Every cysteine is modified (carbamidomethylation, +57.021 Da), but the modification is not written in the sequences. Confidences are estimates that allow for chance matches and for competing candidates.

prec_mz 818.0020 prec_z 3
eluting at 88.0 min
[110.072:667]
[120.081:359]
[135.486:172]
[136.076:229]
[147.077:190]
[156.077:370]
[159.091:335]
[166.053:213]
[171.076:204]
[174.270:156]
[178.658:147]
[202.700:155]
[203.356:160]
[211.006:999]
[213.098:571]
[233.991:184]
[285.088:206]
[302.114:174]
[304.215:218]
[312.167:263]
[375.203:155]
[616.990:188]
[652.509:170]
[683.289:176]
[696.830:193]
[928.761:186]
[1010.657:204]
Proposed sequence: WDSYDNFSGHRDDGMEEVVGH
P(correct): 0.90
Mods: none
Chemical formula: C104H142N30O38S
Mass error: +0.8 ppm
Taxon: Homo sapiens
Measured neutral mass: 2450.984 Da
Peptide ends: one end was not made by the enzyme
Residues the ladder does not order: W1-D2, S3-R11, D12-V18
Peak identities: 110.07: Imm-H; 120.08: Imm-F; 136.08: Imm-Y; 156.08: y1; 159.09: Imm-W; 213.10: y2; 302.11: b2; 312.17: y3; 683.29: b11^2+

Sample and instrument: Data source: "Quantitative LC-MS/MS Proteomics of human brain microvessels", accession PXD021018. Biological source: Homo sapiens. Sample details: material: brain microvessels; extract: tryptic peptides (FASP). Proteolytic enzyme: trypsin. Instrument used: Q Exactive HF. Fragmentation used: HCD.